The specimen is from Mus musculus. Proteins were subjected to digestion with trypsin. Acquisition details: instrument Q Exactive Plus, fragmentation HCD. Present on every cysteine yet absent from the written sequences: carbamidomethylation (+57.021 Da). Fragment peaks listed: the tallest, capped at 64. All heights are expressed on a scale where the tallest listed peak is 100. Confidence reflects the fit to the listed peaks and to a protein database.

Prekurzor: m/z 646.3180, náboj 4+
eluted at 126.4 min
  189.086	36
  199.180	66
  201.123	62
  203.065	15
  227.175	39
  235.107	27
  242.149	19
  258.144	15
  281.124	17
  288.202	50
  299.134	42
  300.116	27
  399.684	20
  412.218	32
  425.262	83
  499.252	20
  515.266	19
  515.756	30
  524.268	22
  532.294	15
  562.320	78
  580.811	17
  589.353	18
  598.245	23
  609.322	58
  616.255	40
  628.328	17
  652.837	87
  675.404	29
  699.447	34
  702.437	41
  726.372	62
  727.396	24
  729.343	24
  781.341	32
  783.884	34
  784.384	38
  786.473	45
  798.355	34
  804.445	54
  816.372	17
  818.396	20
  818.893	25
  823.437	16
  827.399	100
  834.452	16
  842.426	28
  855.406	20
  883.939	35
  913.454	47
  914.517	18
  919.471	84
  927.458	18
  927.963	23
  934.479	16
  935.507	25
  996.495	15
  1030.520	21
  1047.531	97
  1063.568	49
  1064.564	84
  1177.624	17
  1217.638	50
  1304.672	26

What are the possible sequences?
TSEPSNLSISDFSGIQDELHHLR (99%)

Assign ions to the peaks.
mz,ion
827.399,y14^2
1047.531,y8
652.837,y11^2
919.471,y7
425.262,y3
562.320,y4
201.123,int LS
726.372,y12^2
609.322,y10^2
804.445,y6
1217.638,y10
288.202,y2
299.134,int PSN
616.255,b6
784.384,y13^2 iso1
189.086,b2
883.939,y15^2
783.884,y13^2
798.355,b8-H2O
412.218,int PSNL
515.756,y8-NH3^2
675.404,y5
300.116,b3-H2O
235.107,int FS
1304.672,y11
818.893,y14-NH3^2
729.343,b7
927.963,y16^2 iso1
598.245,b6-H2O
524.268,y8^2
499.252,int PSNLS
818.396,y14-H2O^2
242.149,int IQ
515.266,y8-H2O^2
927.458,y16^2
816.372,b8
580.811,y9^2
281.124,int PSN-H2O
258.144,int SGI
203.065,int SD

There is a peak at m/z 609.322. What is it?
The peak at m/z 609.322 is assigned to y10^2, which represents the last 10 residues (GIQDELHHLR), charge 2+.